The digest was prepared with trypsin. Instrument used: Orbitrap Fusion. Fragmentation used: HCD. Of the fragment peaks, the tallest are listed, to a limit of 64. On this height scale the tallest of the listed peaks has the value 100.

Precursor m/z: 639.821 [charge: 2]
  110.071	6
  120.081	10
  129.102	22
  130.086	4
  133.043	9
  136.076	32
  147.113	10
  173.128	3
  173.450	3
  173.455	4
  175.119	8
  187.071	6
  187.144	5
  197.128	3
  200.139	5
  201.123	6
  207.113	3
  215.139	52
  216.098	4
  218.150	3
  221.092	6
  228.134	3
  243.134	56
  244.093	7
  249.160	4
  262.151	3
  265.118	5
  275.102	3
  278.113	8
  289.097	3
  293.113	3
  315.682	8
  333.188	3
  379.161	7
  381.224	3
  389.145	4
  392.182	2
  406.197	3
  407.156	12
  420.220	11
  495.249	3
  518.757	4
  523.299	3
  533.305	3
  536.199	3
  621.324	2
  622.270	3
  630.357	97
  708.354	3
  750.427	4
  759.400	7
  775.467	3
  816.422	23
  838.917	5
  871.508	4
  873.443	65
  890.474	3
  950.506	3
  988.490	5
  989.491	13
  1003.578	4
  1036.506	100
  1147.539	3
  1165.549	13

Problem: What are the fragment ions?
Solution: y1 (175.12); y2 (262.15); y3 (333.19); y4 (420.22); y5 (533.31); y6 (630.36); y6²⁺ (315.68); y7 (759.40); y8 (816.42); y9 (873.44); y10 (1036.51); y10²⁺ (518.76); y11 (1165.55); b2 (243.13); b3 (406.20); y11-H2O (1147.54); a2 (215.14); IS-CO internal (173.13); GE internal (187.07); IS internal (201.12); YG internal (221.09); GGE internal (244.09); EY-CO internal (265.12); EY-H2O internal (275.10); YGG internal (278.11); EY internal (293.11); EYGG internal (407.16); Y immonium (136.08)

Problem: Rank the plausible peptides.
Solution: IEYGGEPISASR
How sure: 0.99